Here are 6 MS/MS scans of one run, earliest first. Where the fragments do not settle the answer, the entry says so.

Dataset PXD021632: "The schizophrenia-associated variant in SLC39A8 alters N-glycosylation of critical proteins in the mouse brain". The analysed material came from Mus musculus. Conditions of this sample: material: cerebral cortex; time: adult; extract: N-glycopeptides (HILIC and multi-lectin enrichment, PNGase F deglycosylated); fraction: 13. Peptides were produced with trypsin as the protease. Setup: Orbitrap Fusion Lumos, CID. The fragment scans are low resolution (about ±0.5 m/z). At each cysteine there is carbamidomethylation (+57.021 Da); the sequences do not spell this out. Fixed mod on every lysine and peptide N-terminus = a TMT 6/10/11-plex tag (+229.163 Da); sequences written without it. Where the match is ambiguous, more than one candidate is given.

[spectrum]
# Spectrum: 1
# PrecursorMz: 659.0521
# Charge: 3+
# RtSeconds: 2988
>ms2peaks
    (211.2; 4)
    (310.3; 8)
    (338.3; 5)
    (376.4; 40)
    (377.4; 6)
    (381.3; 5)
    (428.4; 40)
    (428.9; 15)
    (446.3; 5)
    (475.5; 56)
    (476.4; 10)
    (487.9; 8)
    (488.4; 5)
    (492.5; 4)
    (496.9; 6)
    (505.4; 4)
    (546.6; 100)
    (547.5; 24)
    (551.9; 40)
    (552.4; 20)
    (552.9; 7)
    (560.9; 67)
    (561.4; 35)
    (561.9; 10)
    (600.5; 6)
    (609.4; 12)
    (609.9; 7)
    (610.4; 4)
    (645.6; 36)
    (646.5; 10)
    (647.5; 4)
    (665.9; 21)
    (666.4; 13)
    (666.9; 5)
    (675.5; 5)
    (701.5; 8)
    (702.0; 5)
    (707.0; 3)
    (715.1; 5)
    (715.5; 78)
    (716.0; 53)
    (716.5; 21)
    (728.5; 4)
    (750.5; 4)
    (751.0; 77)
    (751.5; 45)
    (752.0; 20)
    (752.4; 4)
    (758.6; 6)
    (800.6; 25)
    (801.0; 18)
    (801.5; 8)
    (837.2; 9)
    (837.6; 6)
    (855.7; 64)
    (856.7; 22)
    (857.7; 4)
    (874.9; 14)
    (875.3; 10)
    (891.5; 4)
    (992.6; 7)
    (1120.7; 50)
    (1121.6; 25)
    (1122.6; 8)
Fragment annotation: {"y1+": 376.4, "y2+": 475.5, "y3+": 546.6, "y4+": 645.6, "y5+": 758.6, "y6+": 855.7, "y6++": 428.4, "y7++": 492.5, "b1+": 377.4, "b4+": 728.5, "b5+": 891.5, "b5++": 446.3, "b6+": 992.6, "b6++": 496.9, "b7+": 1120.7, "b7++": 560.9, "b8++": 609.4, "b9++": 665.9, "b10++": 715.5, "b11++": 751.0, "b6-H2O++": 487.9, "b7-H2O++": 551.9, "b8-H2O++": 600.5, "y2+ isotope": 476.4, "y3+ isotope": 547.5, "y4+ isotope": 646.5, "y6+ isotope": 856.7, "b7+ isotope": 1121.6}
Candidate: FHVN[Deamidated]YTQPLVAVK
P(correct): 95%
Chemical formula: C88[13C]8H149N19[15N]2O23
Share of listed intensity explained: 66%
Bond coverage: 10 of 12

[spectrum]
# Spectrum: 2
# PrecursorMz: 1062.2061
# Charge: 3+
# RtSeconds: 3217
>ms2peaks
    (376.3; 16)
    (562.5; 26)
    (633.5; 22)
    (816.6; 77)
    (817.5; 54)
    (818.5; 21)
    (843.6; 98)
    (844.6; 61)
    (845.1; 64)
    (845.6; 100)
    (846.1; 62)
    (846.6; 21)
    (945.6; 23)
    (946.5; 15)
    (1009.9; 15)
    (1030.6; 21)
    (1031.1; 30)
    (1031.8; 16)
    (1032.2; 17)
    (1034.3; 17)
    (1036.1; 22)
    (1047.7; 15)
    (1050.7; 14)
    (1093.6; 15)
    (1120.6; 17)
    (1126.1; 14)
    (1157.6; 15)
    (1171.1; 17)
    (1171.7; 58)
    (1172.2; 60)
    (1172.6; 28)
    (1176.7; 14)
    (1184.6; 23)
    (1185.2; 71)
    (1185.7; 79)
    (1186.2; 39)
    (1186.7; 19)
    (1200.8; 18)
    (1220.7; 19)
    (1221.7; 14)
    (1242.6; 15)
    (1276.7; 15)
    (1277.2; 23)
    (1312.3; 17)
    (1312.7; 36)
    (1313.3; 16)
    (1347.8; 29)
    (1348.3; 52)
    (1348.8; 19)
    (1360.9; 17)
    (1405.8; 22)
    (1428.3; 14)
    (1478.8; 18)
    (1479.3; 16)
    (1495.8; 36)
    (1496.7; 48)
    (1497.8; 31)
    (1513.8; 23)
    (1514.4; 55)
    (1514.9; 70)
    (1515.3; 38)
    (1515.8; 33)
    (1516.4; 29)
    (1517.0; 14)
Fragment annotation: {"y1+": 376.3, "y2+": 562.5, "y3+": 633.5, "y5+": 843.6, "y6+": 1200.8, "y7+": 1360.9, "y10++": 845.6, "y14++": 1120.6, "y15++": 1185.2, "y16++": 1242.6, "y18++": 1347.8, "b5+": 816.6, "b6+": 945.6, "b8+": 1220.7, "b10+": 1495.8, "b15++": 1171.7, "b17++": 1276.7, "b18++": 1312.3, "y5+ isotope": 844.6, "b6+ isotope": 946.5, "b8+ isotope": 1221.7}
Candidate: TCPLDEFQCN[Deamidated]N[Deamidated]TLCKPLAWK
P(correct): 55%
Other contenders: TCPLDEFQ[Deamidated]CN[Deamidated]NTLCKPLAWK (35%)
The doubt is over which residue is modified.

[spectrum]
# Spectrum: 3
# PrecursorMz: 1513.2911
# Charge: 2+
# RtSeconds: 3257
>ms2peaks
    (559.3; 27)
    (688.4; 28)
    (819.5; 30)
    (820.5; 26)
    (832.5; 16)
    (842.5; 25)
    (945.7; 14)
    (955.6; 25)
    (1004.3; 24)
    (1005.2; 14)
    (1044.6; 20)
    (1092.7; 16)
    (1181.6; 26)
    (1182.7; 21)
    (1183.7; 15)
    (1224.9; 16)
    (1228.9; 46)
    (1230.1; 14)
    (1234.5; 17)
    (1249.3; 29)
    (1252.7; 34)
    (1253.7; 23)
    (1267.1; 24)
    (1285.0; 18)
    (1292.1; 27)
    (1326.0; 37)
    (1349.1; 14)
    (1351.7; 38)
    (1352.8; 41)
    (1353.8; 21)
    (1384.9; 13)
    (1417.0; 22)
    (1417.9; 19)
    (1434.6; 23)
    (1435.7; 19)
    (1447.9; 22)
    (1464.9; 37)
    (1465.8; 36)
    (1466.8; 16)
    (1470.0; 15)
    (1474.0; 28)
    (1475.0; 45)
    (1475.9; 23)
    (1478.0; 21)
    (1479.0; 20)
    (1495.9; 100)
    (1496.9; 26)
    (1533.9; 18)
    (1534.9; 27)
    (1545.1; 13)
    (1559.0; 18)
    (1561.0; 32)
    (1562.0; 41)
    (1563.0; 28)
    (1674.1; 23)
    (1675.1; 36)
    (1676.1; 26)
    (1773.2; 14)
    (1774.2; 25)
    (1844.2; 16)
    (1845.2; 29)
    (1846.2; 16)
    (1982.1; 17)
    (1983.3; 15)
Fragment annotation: {"y5+": 832.5, "y6+": 945.7, "y7+": 1092.7, "y10+": 1417.9, "y11+": 1475.0, "y12+": 1562.0, "y13+": 1675.1, "y14+": 1774.2, "y15+": 1845.2, "y16+": 1982.1, "b3+": 559.3, "b4+": 688.4, "b5+": 819.5, "b7+": 1044.6, "b8+": 1181.6, "b9+": 1252.7, "b10+": 1351.7, "b11+": 1464.9, "b22++": 1326.0, "b12-H2O+": 1533.9, "b12-NH3+": 1534.9, "b8+ isotope": 1182.7, "b9+ isotope": 1253.7, "b11+ isotope": 1465.8, "y11+ isotope": 1475.9, "y12+ isotope": 1563.0, "y13+ isotope": 1676.1, "y15+ isotope": 1846.2, "y16+ isotope": 1983.3}
Candidate: VDDEMPQHAVLSGPN[Deamidated]LFINNLN[Deamidated]K
P(correct): 35%
Other contenders: VDDEMPQHAVLSGPN[Deamidated]LFINN[Deamidated]LNK (25%); VDDEMPQHAVLSGPN[Deamidated]LFIN[Deamidated]NLNK (15%); VDDEMPQHAVLSGPNLFINNLN[Deamidated]K selected as M+1 (15%)

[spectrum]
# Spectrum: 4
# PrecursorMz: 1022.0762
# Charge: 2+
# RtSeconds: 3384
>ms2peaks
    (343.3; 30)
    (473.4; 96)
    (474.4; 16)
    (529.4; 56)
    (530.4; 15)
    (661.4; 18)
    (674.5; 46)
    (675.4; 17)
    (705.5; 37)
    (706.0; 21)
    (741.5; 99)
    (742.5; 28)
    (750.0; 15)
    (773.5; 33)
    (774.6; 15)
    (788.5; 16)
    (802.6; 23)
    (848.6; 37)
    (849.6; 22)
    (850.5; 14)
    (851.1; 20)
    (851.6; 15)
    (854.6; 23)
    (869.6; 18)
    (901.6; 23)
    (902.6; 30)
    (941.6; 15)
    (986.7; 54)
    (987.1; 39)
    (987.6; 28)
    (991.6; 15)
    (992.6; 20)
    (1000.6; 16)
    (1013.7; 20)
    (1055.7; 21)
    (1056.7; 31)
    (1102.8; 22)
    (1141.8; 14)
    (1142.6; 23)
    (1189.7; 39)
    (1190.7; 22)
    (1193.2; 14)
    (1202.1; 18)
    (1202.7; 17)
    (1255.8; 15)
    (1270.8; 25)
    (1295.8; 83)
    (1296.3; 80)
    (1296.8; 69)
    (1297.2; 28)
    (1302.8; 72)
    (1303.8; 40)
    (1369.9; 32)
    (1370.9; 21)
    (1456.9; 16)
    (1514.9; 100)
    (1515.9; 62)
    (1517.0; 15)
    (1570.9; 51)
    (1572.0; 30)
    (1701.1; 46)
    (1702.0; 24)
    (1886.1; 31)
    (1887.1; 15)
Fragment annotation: {"y2+": 473.4, "y4+": 674.5, "y5+": 773.5, "y6+": 902.6, "y8+": 1102.8, "y9+": 1189.7, "y10+": 1302.8, "y12+": 1514.9, "y13+": 1701.1, "y13++": 851.1, "b1+": 343.3, "b2+": 529.4, "b4+": 741.5, "b5+": 854.6, "b6+": 941.6, "b8+": 1141.8, "b9+": 1270.8, "b10+": 1369.9, "b11+": 1456.9, "b12+": 1570.9, "a7+": 1000.6, "y2+ isotope": 474.4, "b2+ isotope": 530.4, "y4+ isotope": 675.4, "b4+ isotope": 742.5, "y5+ isotope": 774.6, "y9+ isotope": 1190.7, "y10+ isotope": 1303.8, "b10+ isotope": 1370.9, "y12+ isotope": 1515.9, "b12+ isotope": 1572.0, "y13+ isotope": 1702.0}
Candidate: IWPN[Deamidated]ISSLEVSNPK
P(correct): 98%
Chemical formula: C88[13C]8H153N19[15N]2O27
Share of listed intensity explained: 57%
Bond coverage: 10 of 13

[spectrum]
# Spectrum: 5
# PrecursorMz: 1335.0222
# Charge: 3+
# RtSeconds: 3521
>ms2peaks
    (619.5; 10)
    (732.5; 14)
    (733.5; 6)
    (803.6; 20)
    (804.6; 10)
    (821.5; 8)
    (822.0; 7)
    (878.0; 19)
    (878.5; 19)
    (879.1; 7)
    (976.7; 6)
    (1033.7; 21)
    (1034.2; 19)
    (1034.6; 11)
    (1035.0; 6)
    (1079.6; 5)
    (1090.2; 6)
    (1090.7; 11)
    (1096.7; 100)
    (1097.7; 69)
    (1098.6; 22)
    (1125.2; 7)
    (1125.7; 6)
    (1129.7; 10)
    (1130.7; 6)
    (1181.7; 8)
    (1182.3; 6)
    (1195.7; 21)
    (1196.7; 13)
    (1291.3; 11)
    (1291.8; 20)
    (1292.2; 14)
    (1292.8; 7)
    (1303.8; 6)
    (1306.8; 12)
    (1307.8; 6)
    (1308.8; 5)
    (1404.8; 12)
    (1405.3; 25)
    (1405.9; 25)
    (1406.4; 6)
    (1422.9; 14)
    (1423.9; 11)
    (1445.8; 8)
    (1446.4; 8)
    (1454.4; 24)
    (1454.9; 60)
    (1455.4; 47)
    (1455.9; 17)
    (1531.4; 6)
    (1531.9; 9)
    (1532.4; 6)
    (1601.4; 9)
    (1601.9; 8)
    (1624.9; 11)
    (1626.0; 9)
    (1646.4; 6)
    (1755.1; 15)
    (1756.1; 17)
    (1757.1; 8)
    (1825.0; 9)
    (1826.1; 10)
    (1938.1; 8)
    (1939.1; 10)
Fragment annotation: {"y7+": 1096.7, "y8+": 1195.7, "y10+": 1422.9, "y12+": 1624.9, "y14+": 1825.0, "y15+": 1938.1, "b3+": 619.5, "b4+": 732.5, "b5+": 803.6, "b8+": 1129.7, "b12++": 821.5, "b13+": 1755.1, "b13++": 878.0, "b16++": 1033.7, "b17++": 1090.2, "b21++": 1291.3, "b24++": 1454.4, "y7-NH3+": 1079.6, "y9-NH3+": 1306.8, "y10-NH3+": 1405.9, "b23++ or y10-H2O+": 1404.8, "b4+ isotope": 733.5, "b5+ isotope": 804.6, "y7+ isotope": 1097.7, "b8+ isotope": 1130.7, "y8+ isotope": 1196.7, "y9-NH3+ isotope": 1307.8, "y10+ isotope": 1423.9, "y12+ isotope": 1626.0, "b13+ isotope": 1756.1, "y14+ isotope": 1826.1, "y15+ isotope": 1939.1}
Candidate: EFILAPNDHFNNLPVN[Deamidated]ISLSDVQVPTNMYNK
P(correct): 40%
Other contenders: EFILAPNDHFN[Deamidated]NLPVNISLSDVQVPTNMYNK (15%); EFILAPNDHFNN[Deamidated]LPVNISLSDVQVPTNMYNK (15%); EFILAPN[Deamidated]DHFNNLPVNISLSDVQVPTNMYNK (15%)
The doubt is over which residue is modified.

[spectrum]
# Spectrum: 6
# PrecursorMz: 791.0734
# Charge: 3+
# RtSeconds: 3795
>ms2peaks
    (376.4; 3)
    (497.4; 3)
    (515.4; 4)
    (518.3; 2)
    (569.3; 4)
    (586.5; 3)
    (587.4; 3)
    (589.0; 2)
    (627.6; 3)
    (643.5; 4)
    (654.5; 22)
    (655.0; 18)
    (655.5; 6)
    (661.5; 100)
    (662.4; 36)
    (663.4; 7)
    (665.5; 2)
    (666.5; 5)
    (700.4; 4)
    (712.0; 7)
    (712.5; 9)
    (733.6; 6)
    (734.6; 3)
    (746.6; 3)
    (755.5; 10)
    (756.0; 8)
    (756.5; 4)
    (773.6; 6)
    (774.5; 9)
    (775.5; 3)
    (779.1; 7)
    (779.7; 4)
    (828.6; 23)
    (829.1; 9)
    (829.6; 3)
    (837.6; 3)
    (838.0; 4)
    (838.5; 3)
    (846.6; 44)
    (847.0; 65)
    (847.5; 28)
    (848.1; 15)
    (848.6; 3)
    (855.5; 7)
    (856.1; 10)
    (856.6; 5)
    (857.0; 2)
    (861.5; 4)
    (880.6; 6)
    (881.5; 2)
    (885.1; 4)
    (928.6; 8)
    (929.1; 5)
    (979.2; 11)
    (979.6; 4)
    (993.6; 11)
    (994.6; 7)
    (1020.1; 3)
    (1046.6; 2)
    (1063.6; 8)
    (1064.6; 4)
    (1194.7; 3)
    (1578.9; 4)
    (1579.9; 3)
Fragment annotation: none made
Candidate: not identified